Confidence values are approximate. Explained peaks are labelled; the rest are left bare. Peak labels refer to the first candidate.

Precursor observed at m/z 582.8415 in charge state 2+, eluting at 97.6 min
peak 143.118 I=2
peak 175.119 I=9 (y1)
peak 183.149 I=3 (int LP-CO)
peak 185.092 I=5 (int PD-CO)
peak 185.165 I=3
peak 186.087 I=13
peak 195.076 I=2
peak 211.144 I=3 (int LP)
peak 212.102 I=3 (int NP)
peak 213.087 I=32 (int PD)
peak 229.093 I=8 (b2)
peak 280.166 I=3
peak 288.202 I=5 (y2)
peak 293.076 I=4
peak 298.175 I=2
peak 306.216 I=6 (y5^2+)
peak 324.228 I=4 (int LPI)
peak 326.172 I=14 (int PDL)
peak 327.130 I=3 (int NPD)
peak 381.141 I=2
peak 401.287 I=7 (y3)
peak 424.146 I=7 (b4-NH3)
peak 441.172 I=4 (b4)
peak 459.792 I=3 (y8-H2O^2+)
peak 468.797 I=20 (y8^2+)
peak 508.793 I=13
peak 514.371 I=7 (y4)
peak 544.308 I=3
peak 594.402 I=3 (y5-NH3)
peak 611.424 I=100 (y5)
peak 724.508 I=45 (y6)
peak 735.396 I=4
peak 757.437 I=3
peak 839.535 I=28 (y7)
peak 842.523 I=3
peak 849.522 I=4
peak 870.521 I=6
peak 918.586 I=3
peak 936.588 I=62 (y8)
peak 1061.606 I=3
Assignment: [Carbamyl]-ANPDLPILIR
Certainty: 0.99
Modified residues: carbamylation on the N-terminus
Theoretical neutral mass: 1163.6663 Da
Precursor mass error: +1.9 ppm
Cleavages seen: 8 of 9
Protein: NADH dehydrogenase [ubiquinone] 1 alpha subcomplex subunit 2 (NDUFA2, O43678)
Location: 47-56
Protein's organism: Homo sapiens
Neutral mass: 1163.668 Da

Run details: The biological source of the sample is Homo sapiens. Sample conditions: strain: NB4; material: cells; medium: RPMI-1640; method: label-free nanoLC-MS/MS, Q Exactive, Top10 HCD. Proteolytic enzyme: trypsin. Fragmented using HCD.